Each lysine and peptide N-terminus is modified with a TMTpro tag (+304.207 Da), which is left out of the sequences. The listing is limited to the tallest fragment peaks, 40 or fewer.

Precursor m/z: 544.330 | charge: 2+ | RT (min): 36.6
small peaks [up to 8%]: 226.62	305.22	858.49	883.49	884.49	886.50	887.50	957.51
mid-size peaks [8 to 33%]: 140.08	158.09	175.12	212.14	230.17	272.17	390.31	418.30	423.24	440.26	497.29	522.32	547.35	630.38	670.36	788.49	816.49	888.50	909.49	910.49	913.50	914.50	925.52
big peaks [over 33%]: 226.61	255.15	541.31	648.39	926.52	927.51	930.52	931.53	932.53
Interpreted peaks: 158.09 y1-NH3 | 175.12 y1 | 255.15 y2-NH3 | 272.17 y2 | 305.22 cleaved tag | 390.31 a1 | 418.30 b1 | 423.24 y4-NH3 | 440.26 y4 | 541.31 y5 | 547.35 b2 | 630.38 b3-H2O | 648.39 b3 | 670.36 y6 | 788.49 a5 | 816.49 b5
Call: IETPAPR
Confidence: 75%
Other contenders: LETPAPR (20%)
The I/L forms fit the peaks equally well.
Neutral mass: 1086.645 Da

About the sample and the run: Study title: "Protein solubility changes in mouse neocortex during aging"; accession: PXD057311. Species of origin: Mus musculus. Sample details: run type: fraction series; material: neocortex; fraction: basic pH fraction 54. The peptides come from proteins digested with trypsin. Precursors were fragmented using HCD; instrument: Orbitrap Exploris 480.